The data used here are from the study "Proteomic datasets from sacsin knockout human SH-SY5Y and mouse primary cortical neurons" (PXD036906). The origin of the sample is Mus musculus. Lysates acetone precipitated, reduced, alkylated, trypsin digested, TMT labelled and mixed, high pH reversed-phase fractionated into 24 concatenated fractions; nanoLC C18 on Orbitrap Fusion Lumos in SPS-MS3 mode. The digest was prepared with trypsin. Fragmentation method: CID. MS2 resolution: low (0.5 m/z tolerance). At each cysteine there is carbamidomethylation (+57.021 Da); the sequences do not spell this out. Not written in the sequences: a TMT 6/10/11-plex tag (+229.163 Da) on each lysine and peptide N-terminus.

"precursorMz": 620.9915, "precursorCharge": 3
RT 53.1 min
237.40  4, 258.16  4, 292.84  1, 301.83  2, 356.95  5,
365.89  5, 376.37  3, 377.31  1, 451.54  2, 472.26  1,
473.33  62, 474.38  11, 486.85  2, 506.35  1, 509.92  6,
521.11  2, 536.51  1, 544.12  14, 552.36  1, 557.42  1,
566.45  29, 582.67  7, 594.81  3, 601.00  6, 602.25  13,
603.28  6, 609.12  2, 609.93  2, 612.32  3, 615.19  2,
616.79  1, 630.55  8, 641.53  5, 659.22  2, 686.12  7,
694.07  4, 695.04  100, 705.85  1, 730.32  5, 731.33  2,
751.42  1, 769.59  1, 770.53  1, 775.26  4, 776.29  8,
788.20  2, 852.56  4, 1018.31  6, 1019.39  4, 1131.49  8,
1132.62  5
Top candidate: AQTEEDDLQEPK
Confidence in the match: 0.99
Modifications: only the fixed ones
Chemical formula: C73[13C]8H131N17[15N]2O30
Mass error: +0.5 ppm
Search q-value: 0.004
Protein: A-kinase anchor protein 12 (Akap12, Q9WTQ5)
Position in protein: 1667-1678
Stretches of unproven order: A1-E4, E5-D7, P11-K12
Assignments:
- y2, 473.33
- y3, 602.25
- y3(2+), 301.83
- y4, 730.32
- b4, 659.22
- b7, 1018.31
- b8, 1131.49
- b8(2+), 566.45
- b9(2+), 630.55
- b10(2+), 695.04
- y2 isotope, 474.38
- y3 isotope, 603.28
- y4 isotope, 731.33
- b7 isotope, 1019.39
- b8 isotope, 1132.62